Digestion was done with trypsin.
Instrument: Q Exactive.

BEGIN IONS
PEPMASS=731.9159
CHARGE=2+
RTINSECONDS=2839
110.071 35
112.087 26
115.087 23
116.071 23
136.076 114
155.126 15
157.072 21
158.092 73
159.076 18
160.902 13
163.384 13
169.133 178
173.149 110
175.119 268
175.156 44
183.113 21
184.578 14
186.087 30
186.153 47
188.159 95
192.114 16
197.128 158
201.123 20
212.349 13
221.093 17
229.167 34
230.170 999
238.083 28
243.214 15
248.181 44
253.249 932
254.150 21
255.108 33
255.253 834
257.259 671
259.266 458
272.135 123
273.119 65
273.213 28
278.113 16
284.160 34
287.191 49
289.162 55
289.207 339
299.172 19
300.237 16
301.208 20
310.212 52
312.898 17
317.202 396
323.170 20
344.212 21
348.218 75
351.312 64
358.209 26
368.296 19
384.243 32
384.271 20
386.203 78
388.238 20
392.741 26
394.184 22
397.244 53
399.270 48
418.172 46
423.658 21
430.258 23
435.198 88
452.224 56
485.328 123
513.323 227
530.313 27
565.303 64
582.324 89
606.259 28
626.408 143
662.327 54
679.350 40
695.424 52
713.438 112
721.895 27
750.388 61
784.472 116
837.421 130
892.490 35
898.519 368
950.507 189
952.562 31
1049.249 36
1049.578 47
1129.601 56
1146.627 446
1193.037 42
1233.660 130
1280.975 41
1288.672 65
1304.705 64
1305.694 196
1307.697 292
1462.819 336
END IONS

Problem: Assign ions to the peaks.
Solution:
tag ion 230.170
y10 1146.627
b1 317.202
b7 898.519
a1 289.207
p 1462.819
y1 175.119
b3 513.323
y8 950.507
b4 626.408
y7 837.421
a3 485.328
y2-NH3 272.135
b6 784.472
immonium Y 136.076
b5 713.438
int. PVLSAN 582.324
y3-NH3 435.198
int. LSAN 386.203
y1-NH3 158.092
int. SAN 273.119
y6 750.388
y10-NH3 1129.601
y3 452.224
y2 289.162
y5-NH3 662.327
int. PVLS 397.244
int. PVL 310.212
b5-H2O 695.424
y9 1049.578
y5 679.350
int. SAN-H2O 255.108
immonium R-NH3 112.087
int. ANI 299.172

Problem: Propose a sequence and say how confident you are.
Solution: (tmt)-SPVLSANIYNR, probability 99%

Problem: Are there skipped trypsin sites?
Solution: The peptide contains none.

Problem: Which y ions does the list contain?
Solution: y1, y2, y3, y5, y6, y7, y8, y9 and y10.